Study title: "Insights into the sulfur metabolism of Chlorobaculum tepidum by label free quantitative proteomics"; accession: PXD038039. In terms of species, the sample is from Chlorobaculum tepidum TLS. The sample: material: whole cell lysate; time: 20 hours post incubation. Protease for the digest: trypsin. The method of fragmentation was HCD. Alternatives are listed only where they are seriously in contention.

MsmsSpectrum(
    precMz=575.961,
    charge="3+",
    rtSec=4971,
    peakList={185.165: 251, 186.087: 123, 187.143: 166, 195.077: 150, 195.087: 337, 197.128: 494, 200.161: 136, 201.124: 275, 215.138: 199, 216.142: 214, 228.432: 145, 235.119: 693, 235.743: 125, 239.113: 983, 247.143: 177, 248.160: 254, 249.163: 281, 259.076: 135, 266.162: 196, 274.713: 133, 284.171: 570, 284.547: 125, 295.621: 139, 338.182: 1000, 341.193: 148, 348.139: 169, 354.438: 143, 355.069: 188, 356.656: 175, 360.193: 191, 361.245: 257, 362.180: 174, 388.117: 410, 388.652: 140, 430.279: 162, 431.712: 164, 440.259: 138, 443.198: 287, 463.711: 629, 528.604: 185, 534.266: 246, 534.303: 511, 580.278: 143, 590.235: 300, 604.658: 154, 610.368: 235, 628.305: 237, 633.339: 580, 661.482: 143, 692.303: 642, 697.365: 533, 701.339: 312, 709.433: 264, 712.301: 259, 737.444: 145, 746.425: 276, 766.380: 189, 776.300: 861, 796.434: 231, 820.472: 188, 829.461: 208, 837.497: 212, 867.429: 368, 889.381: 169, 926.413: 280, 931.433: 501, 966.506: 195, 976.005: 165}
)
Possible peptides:
  RGDNM(ox)ADIQVNLVHK [0.99]
PTMs: oxidation on M5 | Molecular formula: C71H120N24O24S | Calculated mass: 1724.8628 Da | Matched intensity: 23% | Bonds covered: 7 of 14 | Source protein: AcrB/AcrD/AcrF family protein (CT2047, Q8KAV4) | Observed mass: 1724.861 Da | Order not fixed by the main ion series: R1-N4, A6-D7, N11-V13, H14-K15
Assignments: y2 (284.171), y5 (610.368), y6 (709.433), y7 (837.497), b4 (443.198), b5 (590.235), b5 2+ (295.621), b7 (776.300), b7 2+ (388.652), b8 (889.381), y2-H2O (266.162), y7-NH3 (820.472), y11-H2O 2+ (633.339), b7-CH4SO (712.301)
Probable co-eluting peptide: THVPVYVTENM(ox)VGHK [z=3] - b2 (239.113), b3 (338.182), y3 (341.193), y4 (440.259), b5 (534.303), b6 (697.365), y6 (701.339), b7 (796.434), y8 (931.433)